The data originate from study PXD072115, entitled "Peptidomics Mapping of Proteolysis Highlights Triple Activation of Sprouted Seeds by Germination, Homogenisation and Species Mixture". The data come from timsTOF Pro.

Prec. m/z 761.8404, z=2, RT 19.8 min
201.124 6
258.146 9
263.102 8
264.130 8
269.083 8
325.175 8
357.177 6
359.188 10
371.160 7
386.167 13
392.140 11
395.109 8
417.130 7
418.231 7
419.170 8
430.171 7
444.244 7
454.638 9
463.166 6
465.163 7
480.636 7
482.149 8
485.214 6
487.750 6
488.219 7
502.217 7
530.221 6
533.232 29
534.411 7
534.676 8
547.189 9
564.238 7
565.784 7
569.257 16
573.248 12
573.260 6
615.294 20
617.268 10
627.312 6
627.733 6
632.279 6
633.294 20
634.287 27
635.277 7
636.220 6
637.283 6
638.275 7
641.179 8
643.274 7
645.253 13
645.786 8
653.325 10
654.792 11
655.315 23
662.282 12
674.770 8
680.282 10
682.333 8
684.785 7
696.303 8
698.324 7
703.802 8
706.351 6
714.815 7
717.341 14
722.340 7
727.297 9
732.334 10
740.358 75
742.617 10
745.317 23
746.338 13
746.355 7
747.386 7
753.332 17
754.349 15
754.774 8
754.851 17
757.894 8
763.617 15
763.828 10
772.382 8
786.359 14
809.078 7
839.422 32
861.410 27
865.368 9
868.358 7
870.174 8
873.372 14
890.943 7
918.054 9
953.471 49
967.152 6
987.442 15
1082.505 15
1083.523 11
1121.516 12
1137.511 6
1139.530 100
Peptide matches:
1) DVGNFEVESKGNNN (confidence 55%)
Measured neutral mass: 1521.666 Da
What each peak is:
y(6): 633.294
y(8) +VE: 861.410
y(10) +FE: 1137.511
y(10)++: 569.257
y(12)++ +GN: 654.792
b(4): 386.167
b(5) +F: 533.232
b(6) +E: 662.282
y(6)-H2O: 615.294
y(7)-NH3: 745.317
y(11)-H2O++: 617.268
y(12)-H2O++: 645.786
b(6)-NH3: 645.253
b(8)-NH3: 873.372
b(11)-NH3++: 573.260
precursor-NH3++: 753.332
internal VESK: 444.244